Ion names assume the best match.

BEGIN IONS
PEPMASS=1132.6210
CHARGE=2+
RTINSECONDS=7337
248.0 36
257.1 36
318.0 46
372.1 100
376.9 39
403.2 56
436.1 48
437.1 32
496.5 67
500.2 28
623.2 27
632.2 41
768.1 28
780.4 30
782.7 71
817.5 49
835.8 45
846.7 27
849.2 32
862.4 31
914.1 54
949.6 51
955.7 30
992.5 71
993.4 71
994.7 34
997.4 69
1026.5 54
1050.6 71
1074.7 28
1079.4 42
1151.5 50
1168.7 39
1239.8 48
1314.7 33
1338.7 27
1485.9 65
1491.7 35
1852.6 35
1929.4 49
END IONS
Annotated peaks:
257.1  y2-H2O
372.1  y3
403.2  b4
500.2  b5-NH3
768.1  y7 or y16 2+
997.4  y10
1026.5  b10
1338.7  b14
Best hit: LM(+15.99)AANPDAILIAGAGTPSVLPQK, probable
Calculated monoisotopic mass: 2263.2246 Da
Error: +1.3 ppm
Share of listed intensity explained: 22%
Bonds covered: 5 of 22
Source protein: ABC transporter substrate-binding protein (H16_A3003, Q0K7E2)
Protein positions: 209-231
Measured neutral mass: 2263.227 Da
Order not shown by the fragments: L1-A4, N5-L10, I11-G13, G15-L20, P21-K23

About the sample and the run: Sampled organism(s): Cupriavidus necator H16. Conditions of this sample: strain: H16 (ATCC 17699); material: cell pellet; medium: defined minimal medium DSM 55 modified. The enzyme used for digestion was trypsin. Instrument: Orbitrap Fusion Lumos. Low-resolution MS/MS; allow 0.5 m/z on fragment masses.